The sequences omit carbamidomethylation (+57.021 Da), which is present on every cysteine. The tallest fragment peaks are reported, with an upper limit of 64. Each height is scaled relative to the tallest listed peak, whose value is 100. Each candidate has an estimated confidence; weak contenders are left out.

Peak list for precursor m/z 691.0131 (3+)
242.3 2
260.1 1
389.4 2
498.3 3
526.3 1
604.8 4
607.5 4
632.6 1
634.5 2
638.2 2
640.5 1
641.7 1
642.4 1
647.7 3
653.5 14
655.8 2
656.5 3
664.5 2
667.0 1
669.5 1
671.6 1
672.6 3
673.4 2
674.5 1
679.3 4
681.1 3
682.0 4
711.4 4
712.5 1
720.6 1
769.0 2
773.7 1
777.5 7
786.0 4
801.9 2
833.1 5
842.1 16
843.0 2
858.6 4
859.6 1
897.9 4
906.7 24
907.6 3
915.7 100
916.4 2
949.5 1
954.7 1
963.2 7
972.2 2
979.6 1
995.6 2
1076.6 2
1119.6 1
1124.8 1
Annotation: 711.4 y6, 858.6 y7, 498.3 y8++, 777.5 y13++, 915.7 y15++, 653.5 y16+++, 1076.6 b9, 607.5 b10++, 681.1 b11++, 963.2 b16++, 842.1 y14++ or b14++, 906.7 b15++ or y15-H2O++, 712.5 y6 iso1, 859.6 y7 iso1
Call: LKFENESVEHFANHEIK [0.50]; else LKFENESVEHFANHELK [0.50]
Measured neutral mass: 2070.017 Da

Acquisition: Organism(s): Staphylococcus aureus subsp. aureus str. Newman. Protein cleavage by trypsin. Fragmentation was carried out by CID. Fragment tolerance: 0.5 m/z.